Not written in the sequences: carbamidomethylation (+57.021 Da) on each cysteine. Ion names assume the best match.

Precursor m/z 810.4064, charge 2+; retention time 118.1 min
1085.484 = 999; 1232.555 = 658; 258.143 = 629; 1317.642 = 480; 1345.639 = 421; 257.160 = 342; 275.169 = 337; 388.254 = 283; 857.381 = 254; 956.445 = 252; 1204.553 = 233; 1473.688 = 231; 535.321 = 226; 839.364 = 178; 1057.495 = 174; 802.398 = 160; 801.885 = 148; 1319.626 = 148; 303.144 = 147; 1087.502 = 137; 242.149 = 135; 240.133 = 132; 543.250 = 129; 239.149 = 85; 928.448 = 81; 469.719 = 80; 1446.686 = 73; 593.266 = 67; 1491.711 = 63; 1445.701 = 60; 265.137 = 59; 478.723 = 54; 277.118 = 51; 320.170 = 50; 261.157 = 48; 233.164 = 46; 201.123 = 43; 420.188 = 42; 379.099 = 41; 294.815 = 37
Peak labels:
275.169 → y2
388.254 → y3
535.321 → y4
320.170 → b2
593.266 → b5
857.381 → b7
956.445 → b8
478.723 → b8^2
1085.484 → b9
543.250 → b9^2
1232.555 → b10
1345.639 → b11
1473.688 → b12
257.160 → y2-H2O
258.143 → y2-NH3
303.144 → b2-NH3
839.364 → b7-H2O
420.188 → b7-H2O^2
469.719 → b8-H2O^2
928.448 → a8
1057.495 → a9
1204.553 → a10
1317.642 → a11
1445.701 → a12
801.885 → precursor-NH3^2
201.123 → int. TV
233.164 → int. FL-CO
242.149 → int. LQ
261.157 → int. FL
277.118 → int. EF
Best candidate: YRGSEYTVEFLQK - near certain, 99%
Mass error: -0.5 ppm; Bonds covered: 8 of 12; Order taken from the database: Y1-R2, G3-E5, Y6-T7

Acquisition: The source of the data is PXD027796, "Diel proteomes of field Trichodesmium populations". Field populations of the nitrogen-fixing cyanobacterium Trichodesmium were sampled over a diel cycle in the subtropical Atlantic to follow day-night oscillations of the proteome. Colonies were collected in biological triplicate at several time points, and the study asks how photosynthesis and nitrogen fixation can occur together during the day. Sample details: organism: Trichodesmium; material: colonies of mixed morphology; setting: open ocean surface, subtropical Atlantic; extract: SDS protein extract, tryptic digest. The digesting enzyme was trypsin. Note that the instrument was Q Exactive HF.